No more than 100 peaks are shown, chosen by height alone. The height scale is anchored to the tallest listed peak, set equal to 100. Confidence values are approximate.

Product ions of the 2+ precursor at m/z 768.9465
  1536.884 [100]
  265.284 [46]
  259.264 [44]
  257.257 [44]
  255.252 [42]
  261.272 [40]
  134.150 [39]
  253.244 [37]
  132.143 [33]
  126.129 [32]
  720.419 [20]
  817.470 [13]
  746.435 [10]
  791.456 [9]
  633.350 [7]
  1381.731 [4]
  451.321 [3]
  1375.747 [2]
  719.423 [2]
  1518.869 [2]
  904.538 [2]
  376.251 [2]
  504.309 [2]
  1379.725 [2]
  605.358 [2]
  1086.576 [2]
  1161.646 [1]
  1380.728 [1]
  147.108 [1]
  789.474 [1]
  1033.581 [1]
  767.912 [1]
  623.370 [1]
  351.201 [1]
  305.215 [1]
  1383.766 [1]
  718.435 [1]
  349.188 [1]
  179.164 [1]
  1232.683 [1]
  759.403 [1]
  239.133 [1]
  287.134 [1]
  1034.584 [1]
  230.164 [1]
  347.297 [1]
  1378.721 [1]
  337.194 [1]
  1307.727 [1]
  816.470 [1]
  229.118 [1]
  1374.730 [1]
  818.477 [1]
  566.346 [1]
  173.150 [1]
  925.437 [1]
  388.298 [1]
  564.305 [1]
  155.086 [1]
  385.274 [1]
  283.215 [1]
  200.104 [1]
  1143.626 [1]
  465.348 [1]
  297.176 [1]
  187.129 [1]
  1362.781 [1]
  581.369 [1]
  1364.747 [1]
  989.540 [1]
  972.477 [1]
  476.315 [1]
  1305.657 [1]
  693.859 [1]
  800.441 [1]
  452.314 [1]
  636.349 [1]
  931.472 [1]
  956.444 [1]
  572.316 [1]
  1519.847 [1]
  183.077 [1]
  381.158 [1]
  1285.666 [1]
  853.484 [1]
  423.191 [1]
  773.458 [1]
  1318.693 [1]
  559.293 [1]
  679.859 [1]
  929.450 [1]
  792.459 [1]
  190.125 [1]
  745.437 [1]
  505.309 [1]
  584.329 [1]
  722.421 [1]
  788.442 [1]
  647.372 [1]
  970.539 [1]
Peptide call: (tmtpro)-AQEIAPGDK(tmtpro) (confidence 99%)
Elemental formula: C55[13C]14H115N13[15N]4O21; Theoretical neutral mass: 1535.8805 Da; Error: -1.3 ppm; Explained intensity: 49%; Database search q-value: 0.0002; Observed mass: 1535.878 Da; Residues whose order the peaks leave open: none
Ions assigned: 126.129 = reporter | 132.143 = reporter | 134.150 = reporter | 305.215 = tag ion | 376.251 = b1 | 451.321 = y1 | 476.315 = a2 | 504.309 = b2 | 505.309 = b2 iso1 | 566.346 = y2 | 572.316 = y8-H2O²⁺ | 605.358 = a3 | 623.370 = y3 | 633.350 = b3 | 718.435 = a4 | 720.419 = y4 | 746.435 = b4 | 789.474 = a5 | 791.456 = y5 | 792.459 = y5 iso1 | 800.441 = b5-NH3 | 817.470 = b5 | 818.477 = b5 iso1 | 904.538 = y6 | 1033.581 = y7 | 1034.584 = y7 iso1 | 1086.576 = b8 | 1143.626 = y8-H2O | 1161.646 = y8 | 1536.884 = parent

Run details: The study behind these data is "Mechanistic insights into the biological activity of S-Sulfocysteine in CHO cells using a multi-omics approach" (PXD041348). Taxonomy: Cricetulus griseus. The sample: run type: fraction series; strain: CHO-K1 GS; material: cells; extract: tryptic peptides, high pH reversed-phase fraction; fraction: fraction 2. Digestion of the proteins employed trypsin. MS used: timsTOF Pro.